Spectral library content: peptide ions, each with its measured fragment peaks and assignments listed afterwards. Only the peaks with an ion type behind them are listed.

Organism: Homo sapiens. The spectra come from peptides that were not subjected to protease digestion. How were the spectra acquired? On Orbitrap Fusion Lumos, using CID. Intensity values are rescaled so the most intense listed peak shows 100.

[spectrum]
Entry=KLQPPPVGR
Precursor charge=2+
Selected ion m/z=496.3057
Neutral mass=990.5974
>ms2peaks
175.118:5 (y1),
263.160:6 (y5^2),
311.687:7 (y6^2),
352.233:15 (b3-H2O),
353.216:6 (b3-NH3),
370.244:15 (b3),
428.261:6 (y4),
525.316:10 (y5),
622.366:100 (y6),
733.399:9 (y7-NH3),
750.423:11 (y7),
863.507:18 (y8)
Certainty: secure, 99%

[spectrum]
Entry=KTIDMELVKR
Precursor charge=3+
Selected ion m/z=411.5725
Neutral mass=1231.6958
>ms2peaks
175.118:7 (y1),
213.123:2 (b2-NH3),
258.186:13 (y4^2),
303.214:7 (y2),
330.165:1 (int TID),
388.227:39 (y6^2),
405.896:1 (prec-NH3^3),
440.252:4 (b4-H2O),
441.233:11 (b4-NH3),
445.740:12 (y7^2),
458.261:7 (b4),
502.283:33 (y8^2),
515.365:11 (y4),
543.803:8 (y9-H2O^2),
552.807:100 (y9^2),
644.408:1 (y5),
700.331:3 (b6-H2O),
701.318:5 (b6-NH3),
718.344:4 (b6),
775.449:3 (y6),
814.399:1 (b7-NH3),
890.476:7 (y7)
Certainty: secure, 99%

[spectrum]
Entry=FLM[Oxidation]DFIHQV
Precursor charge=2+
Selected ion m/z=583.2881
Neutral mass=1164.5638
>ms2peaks
228.134:10 (y2-H2O),
233.164:27 (a2),
246.144:3 (y2),
261.159:17 (b2),
263.069:3 (int M[Oxidation]D),
266.124:6 (int HQ),
366.176:2 (y3-NH3),
383.203:56 (y3),
408.195:12 (b3),
421.213:3 (y7-CH4SO^2),
444.208:2 (y7-H2O^2),
453.213:23 (y7^2),
496.288:28 (y4),
509.756:12 (y8^2),
523.220:15 (b4),
524.749:29 (b8^2),
551.288:12 (prec-CH4SO^2),
643.356:21 (y5),
652.281:3 (b5-H2O),
670.289:19 (b5),
719.371:6 (b6-CH4SO),
741.358:3 (y6-NH3),
755.381:3 (a6),
758.382:54 (y6),
783.373:35 (b6),
841.420:3 (y7-CH4SO),
887.408:3 (y7-H2O),
888.395:6 (y7-NH3),
905.418:100 (y7),
920.429:17 (b7)
Certainty: secure, 99%